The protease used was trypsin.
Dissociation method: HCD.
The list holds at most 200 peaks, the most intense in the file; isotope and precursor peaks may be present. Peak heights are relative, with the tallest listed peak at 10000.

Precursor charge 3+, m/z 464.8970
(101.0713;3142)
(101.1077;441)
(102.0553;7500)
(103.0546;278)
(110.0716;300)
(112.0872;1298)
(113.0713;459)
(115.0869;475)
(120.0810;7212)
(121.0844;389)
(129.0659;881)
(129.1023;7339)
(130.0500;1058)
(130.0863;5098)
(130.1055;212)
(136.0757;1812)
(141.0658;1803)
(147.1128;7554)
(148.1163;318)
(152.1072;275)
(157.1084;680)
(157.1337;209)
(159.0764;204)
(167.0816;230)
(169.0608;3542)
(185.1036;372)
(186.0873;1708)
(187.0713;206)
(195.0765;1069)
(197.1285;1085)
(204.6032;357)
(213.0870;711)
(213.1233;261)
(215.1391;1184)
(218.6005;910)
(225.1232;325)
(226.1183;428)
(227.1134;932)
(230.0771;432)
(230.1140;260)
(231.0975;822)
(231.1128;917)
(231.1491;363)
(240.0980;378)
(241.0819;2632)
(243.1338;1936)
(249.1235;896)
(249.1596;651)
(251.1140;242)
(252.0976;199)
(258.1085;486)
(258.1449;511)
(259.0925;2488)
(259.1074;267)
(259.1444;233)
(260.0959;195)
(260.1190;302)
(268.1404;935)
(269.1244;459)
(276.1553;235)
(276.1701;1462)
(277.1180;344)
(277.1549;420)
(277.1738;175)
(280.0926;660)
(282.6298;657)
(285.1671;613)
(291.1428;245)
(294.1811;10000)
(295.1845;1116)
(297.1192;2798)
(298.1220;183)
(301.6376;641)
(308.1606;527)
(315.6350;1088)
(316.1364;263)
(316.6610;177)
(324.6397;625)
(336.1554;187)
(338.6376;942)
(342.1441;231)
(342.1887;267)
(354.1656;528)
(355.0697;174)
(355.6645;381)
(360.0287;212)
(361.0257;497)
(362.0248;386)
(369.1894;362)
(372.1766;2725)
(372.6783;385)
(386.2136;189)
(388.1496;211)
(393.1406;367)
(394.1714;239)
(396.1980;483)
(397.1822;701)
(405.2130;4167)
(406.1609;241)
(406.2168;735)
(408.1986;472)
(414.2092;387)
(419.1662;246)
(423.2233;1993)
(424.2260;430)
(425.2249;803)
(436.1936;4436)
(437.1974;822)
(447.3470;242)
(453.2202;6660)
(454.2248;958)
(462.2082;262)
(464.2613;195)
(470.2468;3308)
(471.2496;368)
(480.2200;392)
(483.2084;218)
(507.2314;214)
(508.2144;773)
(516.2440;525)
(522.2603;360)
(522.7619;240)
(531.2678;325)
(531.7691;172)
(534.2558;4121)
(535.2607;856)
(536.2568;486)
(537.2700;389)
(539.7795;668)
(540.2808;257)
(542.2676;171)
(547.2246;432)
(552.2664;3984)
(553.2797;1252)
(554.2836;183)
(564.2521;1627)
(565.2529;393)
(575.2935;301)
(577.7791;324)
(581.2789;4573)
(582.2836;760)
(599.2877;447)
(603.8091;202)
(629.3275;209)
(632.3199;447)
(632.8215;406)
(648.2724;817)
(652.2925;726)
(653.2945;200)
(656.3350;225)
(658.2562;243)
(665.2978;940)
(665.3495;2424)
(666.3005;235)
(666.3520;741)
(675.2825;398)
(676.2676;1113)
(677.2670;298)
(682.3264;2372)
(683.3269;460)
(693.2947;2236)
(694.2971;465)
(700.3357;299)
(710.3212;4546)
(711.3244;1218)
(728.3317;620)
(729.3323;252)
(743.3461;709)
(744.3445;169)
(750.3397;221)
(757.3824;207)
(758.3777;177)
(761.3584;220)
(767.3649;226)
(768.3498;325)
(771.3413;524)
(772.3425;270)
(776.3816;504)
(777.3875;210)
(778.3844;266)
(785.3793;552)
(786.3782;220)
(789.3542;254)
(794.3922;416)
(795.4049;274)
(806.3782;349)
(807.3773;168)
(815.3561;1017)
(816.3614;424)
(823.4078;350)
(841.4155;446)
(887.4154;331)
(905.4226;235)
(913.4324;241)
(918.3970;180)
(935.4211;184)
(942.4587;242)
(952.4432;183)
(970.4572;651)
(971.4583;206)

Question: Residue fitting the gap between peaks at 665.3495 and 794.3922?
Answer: Gap 129.0427: glutamate (E), residue mass 129.0426.

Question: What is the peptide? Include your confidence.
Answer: EGQRQELEEFK, 0.98

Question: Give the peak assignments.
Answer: imm Q (101.0713), imm K (101.1077), a1 (102.0553), imm R-17 (112.0872), imm F (120.0810), imm F+i (121.0844), y1-18 (129.1023), y1-17 (130.0863), y1-18+i (130.1055), y1 (147.1128), y1+i (148.1163), a2 (159.0764), b2-18 (169.0608), internal-GQ (186.0873), b2 (187.0713), internal-EL-28 (215.1391), internal-EL-18 (225.1232), b4-18(2+) (227.1134), internal-QE-28 (230.1140), internal-EE-28 (231.0975), internal-QE-18 (240.0980), internal-EE-18 (241.0819), internal-EL (243.1338), internal-EF-28 (249.1235), internal-QE (258.1085), internal-EE (259.0925), internal-EF-18 (259.1074), internal-EE+i (260.0959), y2-18 (276.1701), internal-EF (277.1180), y2-17 (277.1549), y2-18+i (277.1738), internal-QR (285.1671), b5-18(2+) (291.1428), y2 (294.1811), y2+i (295.1845), b3-18 (297.1192), b3-18+i (298.1220), internal-GQR (342.1887), internal-ELE-18 (354.1656), b6-18(2+) (355.6645), internal-ELE (372.1766), internal-EEF-18 (388.1496), internal-RQE-18 (396.1980), y3-18 (405.2130), internal-EEF (406.1609), y3-18+i (406.2168), internal-RQE (414.2092), y3 (423.2233), y3+i (424.2260), b4-18 (453.2202), b4-18+i (454.2248), internal-GQRQ (470.2468), internal-GQRQ+i (471.2496), y8-17(2+) (531.2678), y8-17(2+)+i (531.7691), y4-18 (534.2558), y4-18+i (535.2607), y8(2+) (539.7795), y8(2+)+i (540.2808), internal-QRQE (542.2676), y4 (552.2664), b5-18 (581.2789), b5-18+i (582.2836), b5 (599.2877), y9(2+) (603.8091), y10(2+) (632.3199), y10(2+)+i (632.8215), y5 (665.3495), y5+i (666.3520), a6 (700.3357), b6-18 (710.3212), b6-18+i (711.3244), b6 (728.3317), b6+i (729.3323), y6-18 (776.3816), y6-18+i (777.3875), y6 (794.3922), b7-18 (823.4078), b7 (841.4155), y7-17 (905.4226), a8 (942.4587), b8-18 (952.4432), b8 (970.4572), b8+i (971.4583)
Likely interfering peptide: IYDNFEK/2 at m/z 464.72, with y2 (276.1553), y4 (537.2700), y5 (652.2925), b5 (653.2945), y6 (815.3561)